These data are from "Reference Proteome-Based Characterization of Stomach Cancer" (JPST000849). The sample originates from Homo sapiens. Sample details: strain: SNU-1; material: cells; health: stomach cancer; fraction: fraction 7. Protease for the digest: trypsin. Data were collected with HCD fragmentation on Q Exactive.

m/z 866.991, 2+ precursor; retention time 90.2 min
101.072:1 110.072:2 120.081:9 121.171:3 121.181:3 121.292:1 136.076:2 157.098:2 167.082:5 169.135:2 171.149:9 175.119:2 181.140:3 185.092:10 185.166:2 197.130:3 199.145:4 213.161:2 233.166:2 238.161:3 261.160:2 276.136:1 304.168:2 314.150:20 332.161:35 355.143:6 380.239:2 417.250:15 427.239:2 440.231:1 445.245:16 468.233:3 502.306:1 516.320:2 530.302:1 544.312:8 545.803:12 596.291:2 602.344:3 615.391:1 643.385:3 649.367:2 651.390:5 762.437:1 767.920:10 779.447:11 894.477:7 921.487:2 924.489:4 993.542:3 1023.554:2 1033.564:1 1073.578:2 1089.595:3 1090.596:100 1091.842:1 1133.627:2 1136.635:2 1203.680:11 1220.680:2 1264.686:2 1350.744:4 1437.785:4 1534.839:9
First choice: VVPSFLPVDQGGSLVGR[+6.0201]
P(correct): 99%
Modifications: a heavy SILAC label on R17
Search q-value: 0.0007
Protein: Desmoglein-2 (DSG2, Q14126)
Observed mass: 1731.967 Da
Order not shown by the fragments: G11-V15
Peaks accounted for:
101.07  Imm-Q
120.08  Imm-F
157.10  internal VG
167.08  internal PS-H2O
169.14  internal VP-CO
171.15  a2
181.14  y1
185.09  internal PS
185.17  internal LV-CO
197.13  internal VP
199.15  b2
213.16  internal LV
233.17  internal FL-CO
238.16  y2
261.16  internal FL
314.15  internal PSF-H2O
332.16  internal PSF
445.25  internal PSFL
502.31  a5
530.30  b5
545.80  y11++
602.34  y12++
615.39  a6
643.39  b6
651.39  y7
767.92  y15++
779.45  y8
894.48  y9
993.54  y10
1073.58  y11-NH3
1090.60  y11
1203.68  y12
1350.74  y13
1437.79  y14
1534.84  y15